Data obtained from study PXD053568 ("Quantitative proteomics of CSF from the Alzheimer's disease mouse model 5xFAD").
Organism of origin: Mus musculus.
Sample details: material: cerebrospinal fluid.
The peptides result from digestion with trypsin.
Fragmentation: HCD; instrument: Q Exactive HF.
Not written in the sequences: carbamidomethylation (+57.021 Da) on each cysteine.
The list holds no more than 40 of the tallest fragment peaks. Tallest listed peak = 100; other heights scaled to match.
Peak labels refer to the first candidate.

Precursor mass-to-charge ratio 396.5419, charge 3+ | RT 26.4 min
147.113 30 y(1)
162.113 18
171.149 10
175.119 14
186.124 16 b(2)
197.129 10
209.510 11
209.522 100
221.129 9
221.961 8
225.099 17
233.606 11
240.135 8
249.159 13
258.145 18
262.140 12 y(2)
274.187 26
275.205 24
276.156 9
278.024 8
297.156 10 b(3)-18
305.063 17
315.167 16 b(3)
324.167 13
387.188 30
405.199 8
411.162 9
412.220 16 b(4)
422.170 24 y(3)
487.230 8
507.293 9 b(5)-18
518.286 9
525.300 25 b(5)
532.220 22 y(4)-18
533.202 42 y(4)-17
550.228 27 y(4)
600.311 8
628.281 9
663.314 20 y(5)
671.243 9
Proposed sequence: GKEPLLQCDK [very strong, 99%]
Modifications: only the fixed ones
Theoretical neutral mass: 1186.6016 Da
Error: +1.9 ppm
Backbone bonds with an ion: 8 of 9
Source protein: Voltage-dependent calcium channel subunit alpha-2/delta-3 (Cacna2d3, Q9Z1L5)
Measured neutral mass: 1186.604 Da
Residues the ladder does not order: G1-K2